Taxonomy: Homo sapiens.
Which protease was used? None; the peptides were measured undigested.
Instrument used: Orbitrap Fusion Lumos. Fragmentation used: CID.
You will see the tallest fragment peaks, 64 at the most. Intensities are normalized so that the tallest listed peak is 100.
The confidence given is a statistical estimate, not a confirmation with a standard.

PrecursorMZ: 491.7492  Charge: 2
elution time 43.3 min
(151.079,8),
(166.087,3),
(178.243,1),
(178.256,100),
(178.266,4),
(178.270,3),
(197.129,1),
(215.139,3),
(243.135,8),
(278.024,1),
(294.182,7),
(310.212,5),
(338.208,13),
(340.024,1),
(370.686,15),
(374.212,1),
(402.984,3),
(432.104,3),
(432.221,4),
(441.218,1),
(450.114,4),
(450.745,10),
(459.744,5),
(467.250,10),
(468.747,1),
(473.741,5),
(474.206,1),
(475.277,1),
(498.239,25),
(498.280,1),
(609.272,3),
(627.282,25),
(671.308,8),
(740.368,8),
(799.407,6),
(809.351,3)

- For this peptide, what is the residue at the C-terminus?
  Phenylalanine, i.e. F.

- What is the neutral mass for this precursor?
  From (m/z − 1.00728) × 2 we get 981.484 Da.

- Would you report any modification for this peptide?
  Yes, modified as follows: oxidation on M6.

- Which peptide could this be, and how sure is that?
  EIIEGM[+15.9949]KF
Reliability: secure

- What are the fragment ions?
  166.09 y1, 215.14 a2, 243.14 b2, 294.18 y2, 338.21 b3-H2O, 370.69 y6²⁺, 441.22 y3, 467.25 b4-H2O, 498.24 y4, 609.27 y5-H2O, 627.28 y5, 671.31 b6-H2O, 740.37 y6, 799.41 b7-H2O

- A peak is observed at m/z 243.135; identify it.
  The ion b2 gives the peak at m/z 243.135; it corresponds to the first 2 residues (EI), charge 1+.

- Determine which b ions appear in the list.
  b2.

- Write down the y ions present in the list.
  y1, y2, y3, y4, y5 and y6.

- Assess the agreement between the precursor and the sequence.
  The computed m/z is 491.7493; the error is therefore -0.3 ppm.